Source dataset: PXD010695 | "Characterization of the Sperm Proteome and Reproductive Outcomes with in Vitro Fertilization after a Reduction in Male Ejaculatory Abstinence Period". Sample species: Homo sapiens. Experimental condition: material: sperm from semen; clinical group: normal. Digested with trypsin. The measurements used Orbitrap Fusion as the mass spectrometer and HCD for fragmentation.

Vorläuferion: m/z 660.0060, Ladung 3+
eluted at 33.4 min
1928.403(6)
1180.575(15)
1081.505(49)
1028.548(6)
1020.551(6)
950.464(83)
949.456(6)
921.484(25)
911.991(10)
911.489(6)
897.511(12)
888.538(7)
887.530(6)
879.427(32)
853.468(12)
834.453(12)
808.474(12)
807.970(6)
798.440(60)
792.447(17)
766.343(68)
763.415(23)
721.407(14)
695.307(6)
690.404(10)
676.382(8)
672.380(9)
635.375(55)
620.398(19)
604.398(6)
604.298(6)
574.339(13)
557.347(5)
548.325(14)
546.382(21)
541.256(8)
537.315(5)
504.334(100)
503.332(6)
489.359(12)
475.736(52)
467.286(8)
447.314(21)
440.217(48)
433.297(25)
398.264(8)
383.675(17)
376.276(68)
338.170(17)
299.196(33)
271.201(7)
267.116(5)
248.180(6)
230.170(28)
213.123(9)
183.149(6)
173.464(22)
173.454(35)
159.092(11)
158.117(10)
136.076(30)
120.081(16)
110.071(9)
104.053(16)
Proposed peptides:
#1 (tmt)-SMSC(cam)ALAMVYMGAK(tmt) (confidence 99%)
Modifications: a TMT 6/10/11-plex tag on the N-terminus, carbamidomethylation on C4 and a TMT 6/10/11-plex tag on K14
Formula: C79[13C]8H146N18[15N]2O23S4
Theoretical neutral mass: 1976.9962 Da
Precursor error: +0.0 ppm
Bonds covered: 10 of 13
From protein: Serpin B6 (SERPINB6, P35237)
Organism: Homo sapiens
Observed mass: 1976.996 Da
Peptide ends: one end was not made by the enzyme
Residues the ladder does not order: S1-C4
Annotated peaks: {"imm. M": 104.053, "imm. Y": 136.076, "intact tag": 230.170, "y1": 376.276, "y2": 447.314, "y3": 504.334, "y4": 635.375, "b4": 695.307, "b5": 766.343, "y5": 798.440, "b6": 879.427, "y6": 897.511, "b7": 950.464, "y7": 1028.548, "b8": 1081.505, "b9": 1180.575}